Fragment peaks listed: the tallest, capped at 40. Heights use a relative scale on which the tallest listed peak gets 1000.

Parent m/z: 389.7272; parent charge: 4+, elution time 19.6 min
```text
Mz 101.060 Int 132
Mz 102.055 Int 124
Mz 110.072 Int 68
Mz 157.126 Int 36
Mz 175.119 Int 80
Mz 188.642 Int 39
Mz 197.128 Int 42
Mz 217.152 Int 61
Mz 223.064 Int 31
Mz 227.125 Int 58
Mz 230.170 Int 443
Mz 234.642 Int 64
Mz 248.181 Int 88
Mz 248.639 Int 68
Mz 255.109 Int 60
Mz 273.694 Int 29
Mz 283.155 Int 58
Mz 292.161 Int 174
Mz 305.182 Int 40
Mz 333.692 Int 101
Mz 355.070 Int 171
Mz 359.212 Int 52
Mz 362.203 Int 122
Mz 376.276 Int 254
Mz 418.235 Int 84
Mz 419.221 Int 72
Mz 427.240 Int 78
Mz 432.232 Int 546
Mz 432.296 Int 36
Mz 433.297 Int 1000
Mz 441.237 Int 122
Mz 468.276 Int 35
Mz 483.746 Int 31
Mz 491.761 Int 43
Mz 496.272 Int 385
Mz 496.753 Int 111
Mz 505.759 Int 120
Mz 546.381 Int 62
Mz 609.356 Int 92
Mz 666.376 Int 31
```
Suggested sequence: [TMT6plex]-EHIGGGTELGK[TMT6plex] 99%
Formula: C62[13C]8H116N16[15N]2O21
Calculated monoisotopic mass: 1554.8772 Da
Mass error: +1.6 ppm
Explained intensity: 74%
Bonds covered: 9 of 10
Source protein: Adenylate kinase (adk, A0A6P1ZIH6)
Protein positions: 37-47
Species: Oceanidesulfovibrio marinus
Residues the ladder does not order: G6-T7
Interpreted peaks: 376.28 = y1 +K[TMT6plex] | 188.64 = y1++ | 433.30 = y2 +G | 217.15 = y2++ | 546.38 = y3 +L | 273.69 = y3++ | 359.21 = b1 +[TMT6plex]-E | 496.27 = b2 +H | 248.64 = b2++ | 609.36 = b3 +I | 305.18 = b3++ | 666.38 = b4 +G | 333.69 = b4++ | 362.20 = b5++ +G | 441.24 = b7++ +GT | 505.76 = b8++ +E | 432.23 = b7-H2O++ | 496.75 = b8-H2O++ | 468.28 = a2 | 102.06 = imm. E | 110.07 = imm. H | 230.17 = cleaved tag

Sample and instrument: The sample under study is from Oceanidesulfovibrio marinus. The protease here was trypsin. The instrument was Q Exactive Plus, and the fragmentation method was HCD.